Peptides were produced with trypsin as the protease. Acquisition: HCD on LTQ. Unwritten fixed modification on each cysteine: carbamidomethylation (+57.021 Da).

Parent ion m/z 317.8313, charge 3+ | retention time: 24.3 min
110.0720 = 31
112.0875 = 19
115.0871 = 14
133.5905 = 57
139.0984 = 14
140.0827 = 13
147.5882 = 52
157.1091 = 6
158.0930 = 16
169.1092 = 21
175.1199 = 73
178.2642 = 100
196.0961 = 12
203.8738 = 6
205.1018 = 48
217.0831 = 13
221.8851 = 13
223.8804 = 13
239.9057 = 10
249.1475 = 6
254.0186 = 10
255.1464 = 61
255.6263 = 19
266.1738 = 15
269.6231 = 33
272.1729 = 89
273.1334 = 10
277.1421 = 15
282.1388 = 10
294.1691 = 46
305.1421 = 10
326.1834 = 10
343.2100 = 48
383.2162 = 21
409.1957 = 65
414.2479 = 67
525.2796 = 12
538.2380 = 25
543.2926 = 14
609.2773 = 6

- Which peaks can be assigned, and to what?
  175.1199: y1 +R
272.1729: y2 +P
343.2100: y3 +A
414.2479: y4 +A
543.2926: y5 +E
294.1691: b2 +RH
147.5882: b2++
409.1957: b3 +D
205.1018: b3++
538.2380: b4 +E
269.6231: b4++
609.2773: b5 +A
305.1421: b5++
157.1091: y1-H2O
158.0930: y1-NH3
255.1464: y2-NH3
326.1834: y3-NH3
525.2796: y5-H2O
277.1421: b2-NH3
196.0961: b3-H2O++
266.1738: a2
110.0720: immonium H
112.0875: immonium R-NH3

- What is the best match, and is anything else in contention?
  RHDEAAPR
How sure: near certain, 99%

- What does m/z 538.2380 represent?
  Assignment for m/z 538.2380: b4, i.e. the first 4 residues (RHDE), charge 1+.